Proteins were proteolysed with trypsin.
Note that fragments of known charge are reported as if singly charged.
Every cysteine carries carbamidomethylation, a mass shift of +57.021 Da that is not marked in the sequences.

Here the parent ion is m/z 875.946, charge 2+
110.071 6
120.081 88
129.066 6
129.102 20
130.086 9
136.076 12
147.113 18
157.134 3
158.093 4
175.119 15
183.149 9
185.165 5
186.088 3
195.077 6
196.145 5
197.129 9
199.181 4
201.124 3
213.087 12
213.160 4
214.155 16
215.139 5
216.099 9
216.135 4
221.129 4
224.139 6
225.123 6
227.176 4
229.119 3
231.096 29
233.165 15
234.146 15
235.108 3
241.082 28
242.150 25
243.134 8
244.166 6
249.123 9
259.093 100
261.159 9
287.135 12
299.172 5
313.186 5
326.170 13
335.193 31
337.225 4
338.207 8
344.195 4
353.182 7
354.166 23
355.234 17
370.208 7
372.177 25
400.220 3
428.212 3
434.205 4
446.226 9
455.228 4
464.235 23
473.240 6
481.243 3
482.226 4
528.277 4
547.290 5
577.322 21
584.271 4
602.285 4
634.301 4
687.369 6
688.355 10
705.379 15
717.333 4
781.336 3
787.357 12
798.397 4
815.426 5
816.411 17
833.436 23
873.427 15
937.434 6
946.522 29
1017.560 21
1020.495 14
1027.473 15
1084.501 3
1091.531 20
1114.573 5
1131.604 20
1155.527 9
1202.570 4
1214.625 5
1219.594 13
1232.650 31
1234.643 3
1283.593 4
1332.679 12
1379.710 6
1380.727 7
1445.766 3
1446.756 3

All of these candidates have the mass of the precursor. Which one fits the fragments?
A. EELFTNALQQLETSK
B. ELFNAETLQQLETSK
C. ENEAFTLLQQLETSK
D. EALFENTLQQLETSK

Option A, EELFTNALQQLETSK. b and y ions that find a matching peak: 14 for A, 9 for B, 8 for C and 8 for D.

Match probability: 99%
Peak assignments: Imm-F at 120.081, y1-H2O at 129.102, y1-NH3 at 130.086, y1 at 147.113, internal NA-CO at 158.093, internal NA at 186.088, internal LQ-CO at 214.155, internal EL-CO at 215.139, internal TN at 216.099, y2-H2O at 216.135, internal FT-CO at 221.129, internal EL-H2O at 225.123, a2 at 231.096, internal LF-CO at 233.165, y2 at 234.146, b2-H2O at 241.082, internal LQ at 242.150, internal EL at 243.134, internal FT at 249.123, b2 at 259.093, internal LF at 261.159, internal TNA at 287.135, internal NAL at 299.172, internal ALQ at 313.186, y3 at 335.193, b3-H2O at 354.166, internal LQQ at 370.208, b3 at 372.177, internal TNAL at 400.220, internal FTNA at 434.205, y4-H2O at 446.226, y4 at 464.235, y5 at 577.322, b5-H2O at 602.285, y6-H2O at 687.369, y6-NH3 at 688.355, y6 at 705.379, b7-H2O at 787.357, y7-H2O at 815.426, y7-NH3 at 816.411, y7 at 833.436, y8 at 946.522, y9 at 1017.560, y10-NH3 at 1114.573, y10 at 1131.604, y11 at 1232.650, y12 at 1379.710